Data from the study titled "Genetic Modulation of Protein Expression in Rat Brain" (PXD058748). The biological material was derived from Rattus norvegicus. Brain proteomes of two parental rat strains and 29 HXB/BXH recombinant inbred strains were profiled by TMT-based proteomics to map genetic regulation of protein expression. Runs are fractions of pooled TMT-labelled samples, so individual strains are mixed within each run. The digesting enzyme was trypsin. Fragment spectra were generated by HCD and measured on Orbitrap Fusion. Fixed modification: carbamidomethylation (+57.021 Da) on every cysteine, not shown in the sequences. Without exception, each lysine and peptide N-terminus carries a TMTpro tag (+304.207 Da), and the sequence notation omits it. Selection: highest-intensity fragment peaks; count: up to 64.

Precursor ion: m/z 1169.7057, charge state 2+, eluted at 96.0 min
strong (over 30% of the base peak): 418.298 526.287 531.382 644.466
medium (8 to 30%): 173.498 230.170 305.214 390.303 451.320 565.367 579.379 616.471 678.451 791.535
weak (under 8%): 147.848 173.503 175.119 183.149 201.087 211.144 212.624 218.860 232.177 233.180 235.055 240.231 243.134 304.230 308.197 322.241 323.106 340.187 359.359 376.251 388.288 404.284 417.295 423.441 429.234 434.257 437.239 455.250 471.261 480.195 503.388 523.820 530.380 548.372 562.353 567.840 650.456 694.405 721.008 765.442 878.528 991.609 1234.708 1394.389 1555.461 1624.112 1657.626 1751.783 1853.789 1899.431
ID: IFLLTNNNLLLADQK [very high]
Calculated mass: 2337.3917 Da; Precursor error: +2.2 ppm; From protein: Unconventional myosin-Ib (Myo1b, Q05096); Protein positions: 1007-1021; Organism: Rattus norvegicus; Neutral mass: 2337.397 Da
Fragment annotation:
mz,ion
451.320,y1
579.379,y2
694.405,y3
765.442,y4
878.528,y5
991.609,y6
418.298,b1
565.367,b2
678.451,b3
791.535,b4
1234.708,b8
562.353,y2-NH3
390.303,a1
650.456,a3
305.214,tag ion